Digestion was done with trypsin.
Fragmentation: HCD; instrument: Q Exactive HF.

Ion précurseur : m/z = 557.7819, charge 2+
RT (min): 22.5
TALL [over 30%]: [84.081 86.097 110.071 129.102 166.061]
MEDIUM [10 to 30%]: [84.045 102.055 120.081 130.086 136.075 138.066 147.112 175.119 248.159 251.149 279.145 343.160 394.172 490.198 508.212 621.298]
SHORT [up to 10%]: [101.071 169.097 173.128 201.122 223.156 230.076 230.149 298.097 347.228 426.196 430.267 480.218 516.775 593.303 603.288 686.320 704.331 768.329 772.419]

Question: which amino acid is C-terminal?
Lysine, K.

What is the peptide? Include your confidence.
(+27.99)-HLDNLM(+15.99)VTK [90%]

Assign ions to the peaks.
* 147.112 = y1
* 248.159 = y2
* 347.228 = y3
* 166.061 = b1
* 279.145 = b2
* 394.172 = b3
* 508.212 = b4
* 621.298 = b5
* 768.329 = b6
* 129.102 = y1-H2O
* 130.086 = y1-NH3
* 230.149 = y2-H2O
* 430.267 = y4-CH4SO
* 772.419 = y7-CH4SO
* 490.198 = b4-H2O
* 603.288 = b5-H2O
* 704.331 = b6-CH4SO
* 138.066 = a1
* 251.149 = a2
* 480.218 = a4
* 593.303 = a5
* 173.128 = int VT-CO
* 201.122 = int VT
* 230.076 = int DN
* 343.160 = int LDN
* 84.081 = imm. K-NH3
* 86.097 = imm. L/I
* 110.071 = imm. H

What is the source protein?
phosphatidylinositol 3-kinase (PF3D7_0515300, Q8I3V5), residues 1992 to 2000.